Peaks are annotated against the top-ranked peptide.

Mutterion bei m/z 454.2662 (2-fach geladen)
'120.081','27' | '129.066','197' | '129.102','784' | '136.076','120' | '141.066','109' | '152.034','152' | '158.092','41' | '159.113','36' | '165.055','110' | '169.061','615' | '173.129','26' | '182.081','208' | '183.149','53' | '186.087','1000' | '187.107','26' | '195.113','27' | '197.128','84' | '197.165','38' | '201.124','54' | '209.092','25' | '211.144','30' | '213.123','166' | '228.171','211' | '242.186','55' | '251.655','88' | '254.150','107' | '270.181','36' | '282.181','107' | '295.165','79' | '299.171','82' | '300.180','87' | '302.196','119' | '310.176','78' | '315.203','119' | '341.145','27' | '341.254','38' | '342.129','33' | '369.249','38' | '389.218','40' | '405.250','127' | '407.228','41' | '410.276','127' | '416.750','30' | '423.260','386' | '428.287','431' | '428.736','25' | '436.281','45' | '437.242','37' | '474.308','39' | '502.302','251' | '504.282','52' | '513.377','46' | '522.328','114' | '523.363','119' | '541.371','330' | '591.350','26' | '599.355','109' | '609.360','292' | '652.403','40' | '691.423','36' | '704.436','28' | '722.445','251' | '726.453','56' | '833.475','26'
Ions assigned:
  182.081 y1
  295.165 y2
  423.260 y3
  522.328 y4
  609.360 y5
  722.445 y6
  186.087 b2
  299.171 b3
  726.453 b7
  405.250 y3-H2O
  591.350 y5-H2O
  704.436 y6-H2O
  833.475 y7-NH3
  416.750 y7-H2O++
  169.061 b2-NH3
  158.092 a2
  159.113 SV-CO internal
  173.129 LS-CO internal
  187.107 SV internal
  201.124 LS internal
  228.171 VK internal
  242.186 KL internal
  315.203 SVK internal
  341.254 VKL internal
  428.287 LSVK internal
  136.076 immonium Y
Top candidate: GQLSVKLY
How sure: confident, 99%
PTMs: none
Precursor error: +0.4 ppm
Explained intensity: 54%
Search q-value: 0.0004
Protein's organism: Homo sapiens
Order taken from the database: G1-Q2

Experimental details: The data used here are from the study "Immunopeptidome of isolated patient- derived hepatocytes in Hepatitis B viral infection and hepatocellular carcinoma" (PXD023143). The sample material stems from Homo sapiens. The study maps HLA class I peptides presented by primary hepatocytes isolated from liver tissue of patients with HBV infection and/or hepatocellular carcinoma, to find HBV-derived and tumour-associated antigen peptides for immunotherapy. Hepatocytes from tumour-free and tumour tissues were isolated without perfusion, HLA-I complexes were immunoprecipitated, and the eluted peptides were identified by LC-MS/MS. The workflow contained no protease digestion step. Spectra from Orbitrap Fusion Lumos, fragmentation method HCD.